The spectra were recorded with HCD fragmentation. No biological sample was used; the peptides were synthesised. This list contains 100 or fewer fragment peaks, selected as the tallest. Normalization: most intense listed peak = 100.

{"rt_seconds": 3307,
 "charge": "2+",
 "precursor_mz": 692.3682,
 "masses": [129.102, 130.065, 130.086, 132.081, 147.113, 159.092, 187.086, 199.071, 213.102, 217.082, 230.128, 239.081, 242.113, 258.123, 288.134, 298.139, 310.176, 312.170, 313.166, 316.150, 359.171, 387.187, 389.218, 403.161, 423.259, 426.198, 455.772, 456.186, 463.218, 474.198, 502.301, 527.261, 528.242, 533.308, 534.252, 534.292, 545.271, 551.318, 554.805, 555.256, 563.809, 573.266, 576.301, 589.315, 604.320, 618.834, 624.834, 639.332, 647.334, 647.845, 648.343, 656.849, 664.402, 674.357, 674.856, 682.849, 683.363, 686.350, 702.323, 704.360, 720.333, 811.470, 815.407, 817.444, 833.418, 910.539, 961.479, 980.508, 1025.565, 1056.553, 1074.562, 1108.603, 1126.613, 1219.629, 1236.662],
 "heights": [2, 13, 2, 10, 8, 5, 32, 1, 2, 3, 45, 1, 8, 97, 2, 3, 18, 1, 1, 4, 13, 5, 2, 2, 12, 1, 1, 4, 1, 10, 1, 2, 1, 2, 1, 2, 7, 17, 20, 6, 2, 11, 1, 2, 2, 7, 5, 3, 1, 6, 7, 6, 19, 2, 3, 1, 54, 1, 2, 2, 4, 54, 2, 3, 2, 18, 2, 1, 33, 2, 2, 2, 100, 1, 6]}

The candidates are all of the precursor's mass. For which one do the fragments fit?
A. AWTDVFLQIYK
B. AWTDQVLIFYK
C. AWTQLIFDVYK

AWTDVFLQIYK (A). Matching the b and y ions to the spectrum gives 20 for A, 12 for B and 9 for C.

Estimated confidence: confident
Ions assigned: 147.113 y1, 310.176 y2, 423.259 y3, 551.318 y4, 664.402 y5, 811.470 y6, 910.539 y7, 455.772 y7^2, 1025.565 y8, 1126.613 y9, 563.809 y9^2, 656.849 y10^2, 258.123 b2, 359.171 b3, 474.198 b4, 573.266 b5, 720.333 b6, 833.418 b7, 961.479 b8, 1074.562 b9, 129.102 y1-H2O, 130.086 y1-NH3, 533.308 y4-H2O, 534.292 y4-NH3, 1108.603 y9-H2O, 554.805 y9-H2O^2, 647.845 y10-H2O^2, 456.186 b4-H2O, 555.256 b5-H2O, 702.323 b6-H2O, 815.407 b7-H2O, 1056.553 b9-H2O, 230.128 a2, 545.271 a5, 683.363 p-H2O^2, 199.071 TD-H2O internal, 217.082 TD internal, 288.134 WT internal, 298.139 TDV-H2O internal, 316.150 TDV internal, 389.218 FLQ internal, 403.161 WTD internal, 463.218 TDVF internal, 502.301 FLQI internal, 159.092 W immonium, 648.343 y10-H2O^2+i